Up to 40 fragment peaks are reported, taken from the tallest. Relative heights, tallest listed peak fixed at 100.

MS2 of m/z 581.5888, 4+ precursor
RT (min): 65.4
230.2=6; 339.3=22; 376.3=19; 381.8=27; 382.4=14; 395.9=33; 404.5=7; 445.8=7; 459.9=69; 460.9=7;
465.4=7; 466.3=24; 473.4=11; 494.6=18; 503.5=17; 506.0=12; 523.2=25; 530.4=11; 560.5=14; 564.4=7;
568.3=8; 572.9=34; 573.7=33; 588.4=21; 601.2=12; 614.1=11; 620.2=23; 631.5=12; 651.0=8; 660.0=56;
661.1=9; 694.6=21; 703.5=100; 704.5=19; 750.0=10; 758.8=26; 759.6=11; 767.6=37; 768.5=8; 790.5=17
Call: [+229.1629]-VHGPGIQSGTTNK[+229.1629]PN[+0.9840]K[+229.1629] 95%
Formula: C93[13C]12H174N25[15N]3O30; Calculated monoisotopic mass: 2322.3264 Da; Precursor error: -0.1 ppm; Matched intensity: 61%; Backbone bonds with an ion: 10 of 15; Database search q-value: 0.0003; Organism: Homo sapiens
Peak annotations:
230.2=6 = ?; 339.3=22 = b5²⁺; 376.3=19 = y1; 381.8=27 = ?; 382.4=14 = ?; 395.9=33 = b6²⁺; 404.5=7 = ?; 445.8=7 = ?; 459.9=69 = b7²⁺; 460.9=7 = ?;
465.4=7 = ?; 466.3=24 = b2; 473.4=11 = y4²⁺ or y2-H2O; 494.6=18 = b8-H2O²⁺; 503.5=17 = b8²⁺; 506.0=12 = ?; 523.2=25 = ?; 530.4=11 = y5²⁺; 560.5=14 = ?; 564.4=7 = ?;
568.3=8 = ?; 572.9=34 = ?; 573.7=33 = ?; 588.4=21 = y3; 601.2=12 = y13³⁺; 614.1=11 = ?; 620.2=23 = ?; 631.5=12 = y7²⁺; 651.0=8 = y8-H2O²⁺; 660.0=56 = y8²⁺;
661.1=9 = ?; 694.6=21 = y9-H2O²⁺; 703.5=100 = y9²⁺; 704.5=19 = ?; 750.0=10 = ?; 758.8=26 = ?; 759.6=11 = ?; 767.6=37 = y10²⁺; 768.5=8 = ?; 790.5=17 = b6

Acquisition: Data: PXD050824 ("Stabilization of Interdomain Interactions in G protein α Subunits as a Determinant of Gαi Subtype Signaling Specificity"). Organism of origin: Homo sapiens. On-bead tryptic digestion of proximity-labeled proteins, TMT 11-plex labeling, high-pH reversed-phase fractionation into eight fractions; nanoLC C18 50 cm, Orbitrap Fusion with multinotch SPS-MS3 quantitation. Digestion protease: trypsin. The peptide ions were fragmented by CID; the mass spectrometer was Orbitrap Fusion. Fragments were measured at unit resolution, so match them within 0.5 m/z.